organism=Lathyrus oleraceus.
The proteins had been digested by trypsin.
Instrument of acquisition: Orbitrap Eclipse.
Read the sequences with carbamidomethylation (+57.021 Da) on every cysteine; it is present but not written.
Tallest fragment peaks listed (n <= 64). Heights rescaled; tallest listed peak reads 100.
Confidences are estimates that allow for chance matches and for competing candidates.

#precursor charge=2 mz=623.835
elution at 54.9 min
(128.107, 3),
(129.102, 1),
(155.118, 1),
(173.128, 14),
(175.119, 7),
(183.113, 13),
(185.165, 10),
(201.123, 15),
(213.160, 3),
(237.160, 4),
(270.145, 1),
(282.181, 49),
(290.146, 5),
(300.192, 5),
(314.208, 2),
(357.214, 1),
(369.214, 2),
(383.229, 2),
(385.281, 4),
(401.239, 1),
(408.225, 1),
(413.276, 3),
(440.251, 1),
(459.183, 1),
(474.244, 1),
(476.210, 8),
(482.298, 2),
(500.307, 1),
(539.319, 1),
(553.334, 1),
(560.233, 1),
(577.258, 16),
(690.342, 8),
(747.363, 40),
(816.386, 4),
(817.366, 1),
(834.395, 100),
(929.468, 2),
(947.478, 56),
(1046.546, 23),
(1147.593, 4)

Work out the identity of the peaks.
175.119 = y1 | 290.146 = y2 | 476.210 = y4 | 577.258 = y5 | 690.342 = y6 | 747.363 = y7 | 834.395 = y8 | 947.478 = y9 | 474.244 = y9 2+ | 1046.546 = y10 | 1147.593 = y11 | 201.123 = b2 | 300.192 = b3 | 413.276 = b4 | 500.307 = b5 | 459.183 = y4-NH3 | 560.233 = y5-NH3 | 816.386 = y8-H2O | 817.366 = y8-NH3 | 929.468 = y9-H2O | 183.113 = b2-H2O | 282.181 = b3-H2O | 482.298 = b5-H2O | 539.319 = b6-H2O | 173.128 = a2 | 385.281 = a4 | 185.165 = VI-CO internal | 213.160 = VI internal | 314.208 = TVI internal | 357.214 = VISG internal | 401.239 = TVIS internal

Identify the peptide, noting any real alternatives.
1. VTVISGLTGEDR - near certain

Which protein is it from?
YdbS-like PH domain-containing protein (KIW84_023603, A0A9D4YDE2, Pisum sativum), residues 124 to 135.

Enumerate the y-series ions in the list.
y1, y2, y4, y5, y6, y7, y8, y9, y10 and y11.